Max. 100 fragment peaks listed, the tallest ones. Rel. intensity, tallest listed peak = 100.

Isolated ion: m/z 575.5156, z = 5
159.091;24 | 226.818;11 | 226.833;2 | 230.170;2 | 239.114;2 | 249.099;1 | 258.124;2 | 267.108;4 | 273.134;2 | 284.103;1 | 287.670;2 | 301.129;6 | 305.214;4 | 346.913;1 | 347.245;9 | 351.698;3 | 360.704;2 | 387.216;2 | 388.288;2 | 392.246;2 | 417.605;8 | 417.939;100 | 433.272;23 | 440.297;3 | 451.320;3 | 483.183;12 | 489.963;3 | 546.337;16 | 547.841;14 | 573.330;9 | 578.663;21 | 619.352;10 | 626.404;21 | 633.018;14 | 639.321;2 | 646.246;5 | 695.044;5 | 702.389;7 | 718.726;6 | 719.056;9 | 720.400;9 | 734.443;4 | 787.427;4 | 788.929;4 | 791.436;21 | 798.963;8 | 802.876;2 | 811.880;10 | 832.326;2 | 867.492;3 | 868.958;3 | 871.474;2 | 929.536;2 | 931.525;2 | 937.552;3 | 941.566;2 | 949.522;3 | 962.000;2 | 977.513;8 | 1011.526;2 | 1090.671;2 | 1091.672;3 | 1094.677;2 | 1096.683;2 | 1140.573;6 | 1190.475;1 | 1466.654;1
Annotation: 347.245 = y3^3 +K(+304.21)K(+304.21)R, 626.404 = y5^2 +PD, 417.939 = y5^3, 734.443 = y7^2 +TD, 489.963 = y7^3, 798.963 = y8^2 +E, 867.492 = y9^2 +H, 578.663 = y9^3, 633.018 = y10^3 +Y, 695.044 = y11^3 +W, 718.726 = y12^3 +A, 433.272 = b1 +(+304.21)-Q, 619.352 = b2 +W, 720.400 = b3 +T, 791.436 = b4 +A, 977.513 = b5 +W, 1140.573 = b6 +Y, 639.321 = b7^2 +H, 811.880 = b10^2 +ETD, 702.389 = b3-H2O, 802.876 = b10-H2O^2, 949.522 = a5, 239.114 = internal HE-CO, 249.099 = internal HE-H2O, 258.124 = internal AW, 267.108 = internal HE, 273.134 = internal YH-CO, 301.129 = internal YH, 483.183 = internal HETD, 159.091 = Imm-W, 305.214 = cleaved tag, 719.056 = y12^3+i
Peptide call: (+304.21)-QWTAWYHETDPDK(+304.21)K(+304.21)R
Certainty: secure
Modifications: a TMTpro tag on the N-terminus, a TMTpro tag on K13 and a TMTpro tag on K14; Mass error: -0.9 ppm; Backbone bonds with an ion: 10 of 14; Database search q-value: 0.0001; Protein: 2-methylcitrate dehydratase (Bd2500, Q6MKA6); Residues: 393-407; Taxon: Bdellovibrio bacteriovorus; Stretches of unproven order: T9-D10, P11-D12, K13-R15

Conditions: The specimen is from Bdellovibrio bacteriovorus HD100. The sample: strain: HD100 and K-12 MG1655; material: cell pellet; genotype: wild type; medium: Ca/HEPES buffer. Digestion protease: trypsin. Instrument of acquisition: Orbitrap Fusion Lumos.